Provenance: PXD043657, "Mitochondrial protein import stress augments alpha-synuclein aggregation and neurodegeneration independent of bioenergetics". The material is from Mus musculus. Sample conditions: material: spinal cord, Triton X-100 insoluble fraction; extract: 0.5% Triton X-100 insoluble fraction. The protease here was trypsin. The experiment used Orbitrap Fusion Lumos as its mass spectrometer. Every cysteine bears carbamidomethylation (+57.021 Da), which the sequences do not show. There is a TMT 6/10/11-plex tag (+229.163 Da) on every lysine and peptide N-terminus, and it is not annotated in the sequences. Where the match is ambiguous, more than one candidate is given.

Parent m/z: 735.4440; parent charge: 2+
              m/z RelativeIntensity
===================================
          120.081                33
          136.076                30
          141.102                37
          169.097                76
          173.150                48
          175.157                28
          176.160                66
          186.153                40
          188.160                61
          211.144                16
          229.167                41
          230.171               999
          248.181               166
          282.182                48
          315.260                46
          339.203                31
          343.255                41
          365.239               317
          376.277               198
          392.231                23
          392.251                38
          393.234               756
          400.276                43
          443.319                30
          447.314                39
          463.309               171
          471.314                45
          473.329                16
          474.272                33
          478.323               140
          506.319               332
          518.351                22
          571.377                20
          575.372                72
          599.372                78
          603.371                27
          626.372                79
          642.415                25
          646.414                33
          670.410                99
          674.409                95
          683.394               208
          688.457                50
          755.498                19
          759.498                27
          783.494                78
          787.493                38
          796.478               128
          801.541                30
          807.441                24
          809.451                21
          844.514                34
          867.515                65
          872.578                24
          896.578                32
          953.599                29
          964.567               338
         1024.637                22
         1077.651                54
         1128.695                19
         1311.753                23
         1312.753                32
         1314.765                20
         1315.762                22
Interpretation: YLPALGYSK - confident
Chemical formula: C65[13C]8H114N12[15N]2O17
Precursor mass error: +2.7 ppm
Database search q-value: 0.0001
Protein's organism: Mus musculus
Observed mass: 1468.873 Da
Residues the ladder does not order: none
Ion assignments:
immonium Y	136.076
int PA-CO	141.102
int PA	169.097
int LP	211.144
tag ion	230.171
int LPA	282.182
int PALG	339.203
a(1)	365.239
y(1)	376.277
b(1)	393.234
y(2)	463.309
y(7)-NH3(2+)	474.272
a(2)	478.323
b(2)	506.319
a(3)	575.372
b(3)	603.371
y(3)	626.372
a(4)	646.414
b(4)	674.409
y(4)	683.394
a(5)	759.498
b(5)	787.493
y(5)	796.478
b(6)	844.514
y(6)	867.515
y(7)	964.567
y(8)	1077.651
Another precursor seems to contribute: LGAQALLGAAK [z=2] - b(2) 400.276, y(2) 447.314, b(3) 471.314, y(3) 518.351, b(4) 599.372, b(5) 670.410, y(5) 688.457, b(6) 783.494, y(6) 801.541, y(7) 872.578, b(7) 896.578, b(8) 953.599, b(9) 1024.637, y(10) 1128.695